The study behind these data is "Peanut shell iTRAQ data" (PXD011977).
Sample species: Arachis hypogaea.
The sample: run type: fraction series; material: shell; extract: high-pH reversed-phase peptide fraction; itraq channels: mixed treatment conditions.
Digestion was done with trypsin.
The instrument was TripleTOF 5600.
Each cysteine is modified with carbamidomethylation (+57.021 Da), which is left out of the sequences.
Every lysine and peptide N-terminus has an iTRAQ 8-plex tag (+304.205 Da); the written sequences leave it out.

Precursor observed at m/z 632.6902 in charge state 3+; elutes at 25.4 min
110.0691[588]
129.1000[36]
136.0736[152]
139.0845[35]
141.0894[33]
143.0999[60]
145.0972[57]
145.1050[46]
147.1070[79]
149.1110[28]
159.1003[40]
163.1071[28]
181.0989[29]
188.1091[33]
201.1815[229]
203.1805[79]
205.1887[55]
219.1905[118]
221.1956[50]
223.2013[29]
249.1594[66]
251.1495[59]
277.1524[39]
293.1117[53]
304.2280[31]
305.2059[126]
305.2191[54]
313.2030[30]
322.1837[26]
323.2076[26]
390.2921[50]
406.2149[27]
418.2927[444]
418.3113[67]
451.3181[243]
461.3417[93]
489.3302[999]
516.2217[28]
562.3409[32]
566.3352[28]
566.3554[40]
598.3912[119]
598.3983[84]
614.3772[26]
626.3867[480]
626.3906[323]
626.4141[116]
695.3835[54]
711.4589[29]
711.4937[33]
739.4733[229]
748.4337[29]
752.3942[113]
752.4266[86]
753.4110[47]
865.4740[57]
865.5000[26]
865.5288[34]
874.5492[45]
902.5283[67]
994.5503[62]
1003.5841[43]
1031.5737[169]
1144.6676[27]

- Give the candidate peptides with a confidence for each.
  LAHLYEIGEDK 99%

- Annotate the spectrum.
  b(2) 489.3302; imm(H) 110.0691; b(1) 418.2927; b(3) 626.3906; y(1) 451.3181; b(4) 739.4733; b(6) 1031.5737; imm(Y) 136.0736; y(4) 752.3942; a(2) 461.3417; a(3) 598.3983; b(5) 902.5283; LY-CO internal 249.1594; y(6) 994.5503; HL internal 251.1495; y(3) 695.3835; YE internal 293.1117; a(1) 390.2921; a(6) 1003.5841; LY internal 277.1524; y(2) 566.3352; b(7) 1144.6676; AHL internal 322.1837; y(5) 865.5000

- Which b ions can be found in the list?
  b1, b2, b3, b4, b5, b6 and b7.

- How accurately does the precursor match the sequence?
  The theoretical m/z is 632.6944, which gives an error of -6.6 ppm.